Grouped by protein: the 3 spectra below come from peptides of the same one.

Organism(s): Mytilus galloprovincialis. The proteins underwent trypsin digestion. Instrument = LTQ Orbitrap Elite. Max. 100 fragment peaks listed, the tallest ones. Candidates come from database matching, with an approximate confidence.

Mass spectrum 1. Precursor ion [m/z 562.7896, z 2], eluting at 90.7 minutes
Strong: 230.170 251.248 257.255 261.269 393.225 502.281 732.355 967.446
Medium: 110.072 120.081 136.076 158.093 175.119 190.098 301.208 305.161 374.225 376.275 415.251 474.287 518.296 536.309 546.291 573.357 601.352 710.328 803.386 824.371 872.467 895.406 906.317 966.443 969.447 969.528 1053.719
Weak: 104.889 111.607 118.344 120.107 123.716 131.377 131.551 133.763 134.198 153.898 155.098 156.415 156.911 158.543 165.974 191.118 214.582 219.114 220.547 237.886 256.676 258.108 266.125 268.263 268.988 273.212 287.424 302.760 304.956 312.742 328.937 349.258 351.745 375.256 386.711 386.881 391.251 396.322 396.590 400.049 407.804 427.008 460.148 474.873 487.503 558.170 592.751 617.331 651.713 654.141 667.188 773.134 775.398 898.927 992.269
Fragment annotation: 120.081 imm. F; 158.093 y1-NH3; 175.119 y1; 230.170 intact tag; 258.108 int ADA; 273.212 a1; 301.208 b1; 305.161 y2-NH3; 393.225 y3; 415.251 b2; 518.296 a3; 546.291 b3; 617.331 b4; 710.328 y6; 732.355 b5; 775.398 a6; 803.386 b6; 824.371 y7
Candidate: [+229.1629]-ANMADAFR, 99%

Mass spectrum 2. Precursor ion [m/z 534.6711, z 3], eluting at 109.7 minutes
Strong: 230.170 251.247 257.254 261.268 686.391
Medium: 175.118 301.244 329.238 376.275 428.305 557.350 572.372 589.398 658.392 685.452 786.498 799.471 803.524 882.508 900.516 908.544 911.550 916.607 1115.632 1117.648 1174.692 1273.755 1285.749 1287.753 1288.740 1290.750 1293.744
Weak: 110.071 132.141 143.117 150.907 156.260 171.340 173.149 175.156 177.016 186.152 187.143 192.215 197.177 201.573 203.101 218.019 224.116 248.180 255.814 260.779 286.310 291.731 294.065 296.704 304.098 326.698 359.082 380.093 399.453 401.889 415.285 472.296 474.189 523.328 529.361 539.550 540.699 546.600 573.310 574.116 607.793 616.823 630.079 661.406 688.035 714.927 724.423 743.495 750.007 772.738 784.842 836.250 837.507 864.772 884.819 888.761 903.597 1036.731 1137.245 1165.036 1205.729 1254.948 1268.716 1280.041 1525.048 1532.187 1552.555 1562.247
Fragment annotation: 175.118 y1; 230.170 intact tag; 301.244 a1; 329.238 b1; 428.305 b2; 523.328 y7++; 529.361 a3; 557.350 b3; 572.372 y3-NH3; 589.398 y3; 658.392 a4; 685.452 y4-NH3; 686.391 b4; 786.498 y5-NH3; 799.471 b5; 803.524 y5; 882.508 b6-H2O; 900.516 b6; 916.607 y6; 1174.692 y8; 1273.755 y9
Candidate: [+229.1629]-VVEELTIGK[+229.1629]R, 99%

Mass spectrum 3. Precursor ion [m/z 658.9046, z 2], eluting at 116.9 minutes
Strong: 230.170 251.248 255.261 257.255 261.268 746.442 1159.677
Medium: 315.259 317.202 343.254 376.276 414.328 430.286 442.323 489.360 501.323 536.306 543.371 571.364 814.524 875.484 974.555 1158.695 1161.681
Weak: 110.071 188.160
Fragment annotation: 230.170 intact tag; 315.259 a1; 343.254 b1; 376.276 y1; 414.328 a2; 442.323 b2; 536.306 y2; 543.371 a3; 571.364 b3; 746.442 y4; 875.484 y5; 974.555 y6
Candidate: [+229.1629]-LVEPLC[+57.0215]K[+229.1629], 98%

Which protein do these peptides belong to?
Collagen, type VI, alpha (MGAL_10B022863, A0A8B6H779).